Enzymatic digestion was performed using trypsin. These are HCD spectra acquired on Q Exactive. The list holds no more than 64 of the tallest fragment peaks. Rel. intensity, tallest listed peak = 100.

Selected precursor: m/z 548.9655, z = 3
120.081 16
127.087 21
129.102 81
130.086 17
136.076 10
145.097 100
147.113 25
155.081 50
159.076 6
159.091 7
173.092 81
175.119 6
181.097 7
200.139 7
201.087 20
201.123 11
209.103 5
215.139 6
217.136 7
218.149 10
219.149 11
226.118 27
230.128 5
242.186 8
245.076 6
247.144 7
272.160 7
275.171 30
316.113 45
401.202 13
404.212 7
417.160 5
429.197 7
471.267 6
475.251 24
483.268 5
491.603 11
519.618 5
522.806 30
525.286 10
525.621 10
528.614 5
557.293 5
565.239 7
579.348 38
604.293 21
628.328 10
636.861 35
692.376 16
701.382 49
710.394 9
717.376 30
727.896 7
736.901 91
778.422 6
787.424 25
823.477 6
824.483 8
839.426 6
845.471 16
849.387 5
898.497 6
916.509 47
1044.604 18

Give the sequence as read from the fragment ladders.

A precursor at m/z 548.9655 with charge 3+ means a neutral mass of 1643.875 Da.

The y series is read from the C-terminus and starts from water plus a proton (19.018):
y1 147.113: +128.095 = K
y2 218.149: +71.036 = A
y3 275.171: +57.022 = G
y4 404.212: +129.041 = E
y5 475.251: +71.039 = A
y6 604.293: +129.042 = E
y7 717.376: +113.083 = L/I
y8 845.471: +128.095 = K
y9 916.509: +71.038 = A
y10 1044.604: +128.095 = K
From the final y ion to the whole peptide (MH+): 600.28 = a gap, left open

Combined: [600.28]KAKLEAEGAK. These steps give only the mass of each gap. Mass does not tell L from I, so L stands for either.

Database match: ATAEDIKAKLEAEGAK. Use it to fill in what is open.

ATAEDI accounts for the 600.28 gap (calc. 600.276).
Calculated mass 1643.873 Da; observed 1643.875 Da.

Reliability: confident, 99%
Fragment matches:
ion	m/z
a2	145.10
y14^2+	736.90
y1-H2O	129.10
b2	173.09
b2-H2O	155.08
y13^2+	701.38
y9	916.51
int AED	316.11
y11^2+	579.35
y12^2+	636.86
y7	717.38
y3	275.17
y10^2+	522.81
b3-H2O	226.12
y1	147.11
y15^2+	787.42
y5	475.25
y6	604.29
int AE	201.09
y10	1044.60
y1-NH3	130.09
y13-H2O^2+	692.38
y8	845.47
y14^3+	491.60
y2-NH3	201.12
y15^3+ isotope	525.62
y2	218.15
y15^3+	525.29
int IK	242.19
int AEDI	429.20
y4	404.21
y14-H2O^2+	727.90
y2-H2O	200.14
y9-H2O	898.50
int ED	245.08
y15-H2O^2+	778.42
int TAED	417.16